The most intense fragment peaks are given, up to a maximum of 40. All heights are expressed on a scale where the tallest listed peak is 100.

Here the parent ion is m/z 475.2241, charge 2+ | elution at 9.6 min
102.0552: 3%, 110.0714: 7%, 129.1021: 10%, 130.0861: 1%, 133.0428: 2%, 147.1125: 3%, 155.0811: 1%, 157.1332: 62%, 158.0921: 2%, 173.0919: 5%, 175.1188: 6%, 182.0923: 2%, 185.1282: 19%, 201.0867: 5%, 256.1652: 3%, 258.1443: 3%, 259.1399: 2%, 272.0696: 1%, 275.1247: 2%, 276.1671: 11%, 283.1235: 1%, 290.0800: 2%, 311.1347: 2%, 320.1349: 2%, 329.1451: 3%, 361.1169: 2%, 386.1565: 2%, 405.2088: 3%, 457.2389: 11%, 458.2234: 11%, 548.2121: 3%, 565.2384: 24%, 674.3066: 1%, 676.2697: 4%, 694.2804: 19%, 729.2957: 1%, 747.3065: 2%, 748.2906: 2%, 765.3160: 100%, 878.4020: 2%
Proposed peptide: AIAEC(cam)ETR
Confidence: 99%
Lower-ranked matches: nothing close
Molecular formula: C37H64N12O15S
Calculated mass: 948.4335 Da
Intensity explained: 82%
Bond coverage: 7 of 7
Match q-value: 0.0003
From protein: NAD-dependent protein deacylase sirtuin-5, mitochondrial (SIRT5, Q9NXA8)
Order not shown by the fragments: none
Fragment matches:
imm(E)	102.0552
imm(C(cam))	133.0428
a2+	157.1332
y1-NH3+	158.0921
internal-AE-CO	173.0919
y1+	175.1188
b2+	185.1282
internal-AE	201.0867
b3+	256.1652
y2-NH3+	259.1399
internal-EC(cam)-H2O	272.0696
y2+	276.1671
y4++	283.1235
internal-EC(cam)	290.0800
internal-AEC(cam)	361.1169
y3+	405.2088
y4-NH3+	548.2121
y4+	565.2384
y5-H2O+	676.2697
y5+	694.2804
y6-H2O+	747.3065
y6-NH3+	748.2906
y6+	765.3160
y7+	878.4020

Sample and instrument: Derived from Homo sapiens. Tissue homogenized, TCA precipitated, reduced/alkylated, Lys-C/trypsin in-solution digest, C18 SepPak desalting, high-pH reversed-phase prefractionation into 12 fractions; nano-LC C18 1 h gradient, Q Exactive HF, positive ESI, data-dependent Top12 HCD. Recorded for this sample: material: right atrium biopsy; clinical group: mitral valve regurgitation; fraction: 4. Digestion was done with trypsin. Fragmentation method: HCD.